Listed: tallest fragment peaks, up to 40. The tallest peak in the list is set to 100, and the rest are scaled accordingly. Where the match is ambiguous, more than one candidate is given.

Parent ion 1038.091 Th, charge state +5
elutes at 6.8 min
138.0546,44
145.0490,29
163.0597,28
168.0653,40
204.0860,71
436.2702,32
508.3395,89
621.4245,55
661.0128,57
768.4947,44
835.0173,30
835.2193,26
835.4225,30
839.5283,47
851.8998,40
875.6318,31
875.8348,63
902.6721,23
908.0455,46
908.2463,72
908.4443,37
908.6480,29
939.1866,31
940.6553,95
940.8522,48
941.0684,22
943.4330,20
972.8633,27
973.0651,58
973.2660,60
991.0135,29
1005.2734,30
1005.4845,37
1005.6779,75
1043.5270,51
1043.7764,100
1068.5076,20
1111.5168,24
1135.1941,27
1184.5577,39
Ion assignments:
m/z 508.3395: y2
m/z 621.4245: y3
m/z 768.4947: y4
m/z 839.5283: y5
m/z 436.2702: b5++
m/z 991.0135: b15++
m/z 661.0128: b15+++
m/z 138.0546: ox HexNAc fragment
m/z 168.0653: ox HexNAc-2H2O
m/z 204.0860: ox HexNAc
m/z 835.0173: Y1^5
m/z 875.6318: Y2^5
m/z 908.0455: Y3^5
m/z 972.8633: Y5^5
m/z 1043.5270: Y1++++
m/z 835.2193: Y1^5 M+1
m/z 835.4225: Y1^5 M+2
m/z 875.8348: Y2^5 M+1
m/z 908.2463: Y3^5 M+1
m/z 908.4443: Y3^5 M+2
m/z 908.6480: Y3^5 M+3
m/z 973.0651: Y5^5 M+1
m/z 973.2660: Y5^5 M+2
m/z 1043.7764: Y1++++ M+1
Assignment: (tmtpro)-VVRPDSELGERPPEDN(HexNAc2Hex5)QSFQYDHEAFLGK(tmtpro) isolated at M+2
Match probability: 0.90
Formula: C209[13C]14H345N45[15N]4O91
Calculated monoisotopic mass: 5183.4226 Da
Backbone bonds with an ion: 6 of 28
Protein's organism: Homo sapiens
Observed mass: 5185.419 Da (M+2 peak)
Order not fixed by the main ion series: V1-D5, S6-D15, N16-E24, G28-K29

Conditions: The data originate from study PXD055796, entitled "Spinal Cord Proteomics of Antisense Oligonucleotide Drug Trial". Source organism: Homo sapiens. The sample: run type: fraction series; material: spinal cord tissue; extract: high-pH reversed-phase peptide fraction; fraction: 62. The digestion used trypsin. Spectra were acquired by HCD fragmentation; the instrument was Orbitrap Astral.